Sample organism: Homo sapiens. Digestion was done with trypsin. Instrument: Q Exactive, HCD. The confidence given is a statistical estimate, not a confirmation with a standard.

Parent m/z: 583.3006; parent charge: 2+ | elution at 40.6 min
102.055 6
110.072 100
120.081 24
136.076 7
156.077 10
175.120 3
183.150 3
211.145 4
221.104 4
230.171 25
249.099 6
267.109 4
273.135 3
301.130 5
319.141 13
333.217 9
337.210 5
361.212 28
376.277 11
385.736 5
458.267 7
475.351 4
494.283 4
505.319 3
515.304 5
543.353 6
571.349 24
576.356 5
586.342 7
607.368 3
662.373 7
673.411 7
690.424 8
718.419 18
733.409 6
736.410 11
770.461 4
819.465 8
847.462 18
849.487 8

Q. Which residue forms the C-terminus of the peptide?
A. Tyrosine, symbol Y.

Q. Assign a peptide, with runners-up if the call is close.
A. [TMT6plex]-MPLFEHY, 0.90

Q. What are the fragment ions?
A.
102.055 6 Imm-E
110.072 100 Imm-H
120.081 24 Imm-F
136.076 7 Imm-Y
156.077 10 ?
175.120 3 ?
183.150 3 int PL-CO
211.145 4 int PL
221.104 4 ?
230.171 25 intact tag
249.099 6 int EH-H2O
267.109 4 int EH
273.135 3 ?
301.130 5 y2-H2O
319.141 13 y2
333.217 9 a1
337.210 5 ?
361.212 28 b1
376.277 11 ?
385.736 5 ?
458.267 7 b2
475.351 4 ?
494.283 4 ?
505.319 3 ?
515.304 5 ?
543.353 6 a3
571.349 24 b3
576.356 5 ?
586.342 7 ?
607.368 3 ?
662.373 7 ?
673.411 7 ?
690.424 8 a4
718.419 18 b4
733.409 6 ?
736.410 11 ?
770.461 4 ?
819.465 8 a5
847.462 18 b5
849.487 8 ?

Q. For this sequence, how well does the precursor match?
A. m/z calculated: 583.2993. Resulting error: +2.2 ppm.

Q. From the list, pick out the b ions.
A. b1, b2, b3, b4 and b5.

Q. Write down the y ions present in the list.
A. y2.

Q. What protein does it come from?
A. Cytosol aminopeptidase (LAP3, P28838), residues 432 to 438.